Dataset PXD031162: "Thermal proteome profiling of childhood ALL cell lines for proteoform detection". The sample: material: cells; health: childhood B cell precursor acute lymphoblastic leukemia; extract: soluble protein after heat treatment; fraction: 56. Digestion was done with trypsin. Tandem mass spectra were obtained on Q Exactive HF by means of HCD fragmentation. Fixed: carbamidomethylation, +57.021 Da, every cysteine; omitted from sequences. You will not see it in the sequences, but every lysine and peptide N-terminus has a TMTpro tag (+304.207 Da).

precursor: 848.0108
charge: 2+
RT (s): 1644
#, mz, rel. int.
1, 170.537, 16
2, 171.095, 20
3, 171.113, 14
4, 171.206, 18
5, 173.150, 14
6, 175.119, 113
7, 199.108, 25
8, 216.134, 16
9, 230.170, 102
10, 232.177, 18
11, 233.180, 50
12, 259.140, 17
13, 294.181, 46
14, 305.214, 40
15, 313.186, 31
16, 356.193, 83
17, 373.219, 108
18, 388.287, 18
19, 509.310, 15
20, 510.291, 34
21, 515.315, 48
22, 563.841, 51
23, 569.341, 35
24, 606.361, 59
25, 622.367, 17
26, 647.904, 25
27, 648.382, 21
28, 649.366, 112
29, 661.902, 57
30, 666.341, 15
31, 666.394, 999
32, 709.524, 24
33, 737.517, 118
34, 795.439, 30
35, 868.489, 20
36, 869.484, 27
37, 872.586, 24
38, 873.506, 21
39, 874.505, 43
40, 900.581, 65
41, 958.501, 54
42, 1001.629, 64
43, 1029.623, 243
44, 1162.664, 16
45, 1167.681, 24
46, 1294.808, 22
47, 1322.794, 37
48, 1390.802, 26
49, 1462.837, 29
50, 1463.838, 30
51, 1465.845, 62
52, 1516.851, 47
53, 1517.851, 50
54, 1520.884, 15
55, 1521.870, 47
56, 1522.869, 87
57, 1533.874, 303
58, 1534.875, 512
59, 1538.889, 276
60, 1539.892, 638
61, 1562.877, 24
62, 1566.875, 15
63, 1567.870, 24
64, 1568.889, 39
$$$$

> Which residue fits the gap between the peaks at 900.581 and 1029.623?
Taking the difference yields 129.042, in agreement with glutamate (E), residue mass 129.043.

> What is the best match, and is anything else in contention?
KYEPPVPTR (almost certain, 99%)

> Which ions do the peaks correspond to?
| m/z | ion |
|---|---|
| 666.394 | y(6) |
| 1029.623 | b(3) |
| 737.517 | b(1) |
| 175.119 | y(1) |
| 649.366 | y(6)-NH3 |
| 373.219 | y(3) |
| 356.193 | y(3)-NH3 |
| 900.581 | b(2) |
| 1001.629 | a(3) |
| 661.902 | b(6) 2+ |
| 958.501 | y(8) |
| 563.841 | b(4) 2+ |
| 294.181 | internal-PPV |
| 305.214 | whole tag |
| 1322.794 | b(6) |
| 569.341 | y(5) |
| 795.439 | y(7) |
| 199.108 | internal-PT |
| 709.524 | a(1) |
| 872.586 | a(2) |
| 1294.808 | a(6) |
| 648.382 | y(6)-H2O |
| 259.140 | y(2)-NH3 |
| 1520.884 | b(8) |
| 171.113 | internal-PT-CO |

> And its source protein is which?
26S proteasome regulatory subunit 4 (PSMC1, P62191), residues 24 to 32.

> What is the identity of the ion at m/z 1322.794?
Identity of m/z 1322.794: b(6) - the first 6 residues (KYEPPV), charge 1+.